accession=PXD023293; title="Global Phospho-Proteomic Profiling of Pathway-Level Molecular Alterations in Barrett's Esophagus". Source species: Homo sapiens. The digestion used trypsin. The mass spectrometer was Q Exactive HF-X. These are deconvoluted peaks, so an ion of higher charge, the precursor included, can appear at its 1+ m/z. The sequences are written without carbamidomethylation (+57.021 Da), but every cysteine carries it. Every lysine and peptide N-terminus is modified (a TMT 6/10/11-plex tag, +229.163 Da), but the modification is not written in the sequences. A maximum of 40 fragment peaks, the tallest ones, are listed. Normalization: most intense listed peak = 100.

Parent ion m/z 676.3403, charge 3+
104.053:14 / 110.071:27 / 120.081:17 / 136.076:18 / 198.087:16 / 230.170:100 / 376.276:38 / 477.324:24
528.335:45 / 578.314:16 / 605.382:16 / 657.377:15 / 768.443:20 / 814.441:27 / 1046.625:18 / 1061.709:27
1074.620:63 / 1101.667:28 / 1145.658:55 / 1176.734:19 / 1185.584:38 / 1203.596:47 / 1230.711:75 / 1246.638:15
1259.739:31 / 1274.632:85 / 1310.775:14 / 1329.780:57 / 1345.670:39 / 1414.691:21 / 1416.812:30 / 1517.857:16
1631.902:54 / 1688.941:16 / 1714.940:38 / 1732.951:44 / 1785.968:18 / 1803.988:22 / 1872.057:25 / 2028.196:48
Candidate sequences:
1. GQYVHTGSSGAASTQSLF 0.45
2. another sequence or form 0.55
Peak annotations:
578.314	b(3)
814.441	b(5)
1203.596	b(10)
1274.632	b(11)
1345.670	b(12)
1185.584	b(10)-H2O
1414.691	b(13)-H2O
1246.638	a(11)
110.071	Imm-H
120.081	Imm-F
136.076	Imm-Y
230.170	intact tag